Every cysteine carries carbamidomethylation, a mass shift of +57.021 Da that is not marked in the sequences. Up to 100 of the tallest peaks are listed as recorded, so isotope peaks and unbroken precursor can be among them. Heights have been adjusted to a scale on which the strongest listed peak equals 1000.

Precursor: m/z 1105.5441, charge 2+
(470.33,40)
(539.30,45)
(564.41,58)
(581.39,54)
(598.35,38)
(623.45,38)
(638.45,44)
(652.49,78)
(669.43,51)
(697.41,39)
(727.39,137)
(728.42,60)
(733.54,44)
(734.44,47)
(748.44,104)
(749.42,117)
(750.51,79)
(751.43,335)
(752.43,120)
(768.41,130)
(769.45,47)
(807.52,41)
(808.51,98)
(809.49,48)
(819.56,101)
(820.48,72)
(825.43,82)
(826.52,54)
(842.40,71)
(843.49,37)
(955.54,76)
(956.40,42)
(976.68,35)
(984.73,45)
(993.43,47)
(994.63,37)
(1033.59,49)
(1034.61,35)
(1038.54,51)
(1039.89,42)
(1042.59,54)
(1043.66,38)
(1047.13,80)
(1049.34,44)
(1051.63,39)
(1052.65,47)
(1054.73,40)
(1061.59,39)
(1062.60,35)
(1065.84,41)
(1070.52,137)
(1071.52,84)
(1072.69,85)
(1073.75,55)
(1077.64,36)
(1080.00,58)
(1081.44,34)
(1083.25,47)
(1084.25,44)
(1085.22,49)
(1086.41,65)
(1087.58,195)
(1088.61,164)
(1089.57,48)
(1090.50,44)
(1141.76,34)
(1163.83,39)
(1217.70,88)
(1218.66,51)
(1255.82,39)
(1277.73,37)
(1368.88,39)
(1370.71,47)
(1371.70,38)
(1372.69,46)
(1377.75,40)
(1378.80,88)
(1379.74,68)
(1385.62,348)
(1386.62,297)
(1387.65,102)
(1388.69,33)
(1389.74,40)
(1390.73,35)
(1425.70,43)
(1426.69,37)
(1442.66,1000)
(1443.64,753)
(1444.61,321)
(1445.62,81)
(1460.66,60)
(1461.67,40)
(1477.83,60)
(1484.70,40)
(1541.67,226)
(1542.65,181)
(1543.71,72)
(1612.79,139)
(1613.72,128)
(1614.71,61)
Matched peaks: {"564.41": "y(4)", "727.39": "y(5) +Y", "842.40": "y(6) +D", "955.54": "y(7) +L", "1070.52": "y(8) +D", "1217.70": "y(9) +F", "1385.62": "y(11) +PA", "1442.66": "y(12) +G", "1541.67": "y(13) +V", "1612.79": "y(14) +A", "470.33": "b(4)", "598.35": "b(5) +Q", "669.43": "b(6) +A", "768.41": "b(7) +V", "825.43": "b(8) +G", "1425.70": "y(12)-NH3", "751.43": "b(7)-NH3", "807.52": "b(8)-H2O", "808.51": "b(8)-NH3", "728.42": "y(5) isotope", "752.43": "b(7)-NH3 isotope", "769.45": "b(7) isotope", "809.49": "b(8)-NH3 isotope", "826.52": "b(8) isotope", "843.49": "y(6) isotope", "956.40": "y(7) isotope", "1071.52": "y(8) isotope", "1218.66": "y(9) isotope", "1386.62": "y(11) isotope", "1426.69": "y(12)-NH3 isotope", "1443.64": "y(12) isotope", "1542.65": "y(13) isotope", "1613.72": "y(14) isotope"}
Peptide: LENLQAVGPAFDLDYFQNR
Reliability: almost certain, 99%
Alternatives: none found
Precursor mass error: -3.0 ppm; Matched intensity: 56%; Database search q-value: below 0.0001; Neutral mass: 2209.074 Da; Residues whose order the peaks leave open: L1-L4, P9-A10, F16-R19

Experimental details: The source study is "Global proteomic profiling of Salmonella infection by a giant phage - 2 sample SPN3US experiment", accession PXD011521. Protein digestion was performed with trypsin. The peptides were measured on LTQ Orbitrap Velos. Fragment m/z values are accurate only to about 0.5.